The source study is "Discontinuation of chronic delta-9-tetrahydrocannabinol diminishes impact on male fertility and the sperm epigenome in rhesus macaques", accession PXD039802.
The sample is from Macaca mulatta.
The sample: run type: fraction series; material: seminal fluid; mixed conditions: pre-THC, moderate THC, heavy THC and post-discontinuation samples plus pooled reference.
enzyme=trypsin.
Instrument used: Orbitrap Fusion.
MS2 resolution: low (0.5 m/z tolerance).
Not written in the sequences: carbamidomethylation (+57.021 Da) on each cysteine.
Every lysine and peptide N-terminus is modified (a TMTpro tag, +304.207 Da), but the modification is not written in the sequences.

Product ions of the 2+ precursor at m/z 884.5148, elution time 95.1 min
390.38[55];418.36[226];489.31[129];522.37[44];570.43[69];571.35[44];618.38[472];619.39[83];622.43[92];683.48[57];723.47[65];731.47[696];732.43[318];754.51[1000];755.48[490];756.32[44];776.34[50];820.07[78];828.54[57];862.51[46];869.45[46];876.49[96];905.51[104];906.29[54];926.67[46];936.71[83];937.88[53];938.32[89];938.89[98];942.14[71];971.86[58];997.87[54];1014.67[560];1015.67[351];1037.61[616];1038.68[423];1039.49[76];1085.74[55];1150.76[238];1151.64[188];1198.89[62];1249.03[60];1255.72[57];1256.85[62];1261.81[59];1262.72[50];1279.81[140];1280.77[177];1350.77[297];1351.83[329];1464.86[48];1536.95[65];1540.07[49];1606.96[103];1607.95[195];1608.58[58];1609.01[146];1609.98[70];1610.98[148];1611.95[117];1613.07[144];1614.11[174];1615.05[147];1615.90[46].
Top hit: LAELPADALGPLQR - 99%
Mods: only the fixed ones | Calculated mass: 1767.0215 Da | Mass error: -3.7 ppm | Backbone bonds with an ion: 10 of 13 | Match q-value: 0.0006 | Precursor neutral mass: 1767.015 Da
Fragment ions:
570.43,y_5
683.48,y_6
754.51,y_7
869.45,y_8
1037.61,y_10
1150.76,y_11
1279.81,y_12
1350.77,y_13
418.36,b_1
489.31,b_2
618.38,b_3
731.47,b_4
828.54,b_5
1014.67,b_7
1085.74,b_8
1198.89,b_9
1255.72,b_10
1261.81,y_12-H2O
390.38,a_1
619.39,b_3 iso1
732.43,b_4 iso1
755.48,y_7 iso1
1015.67,b_7 iso1
1038.68,y_10 iso1
1151.64,y_11 iso1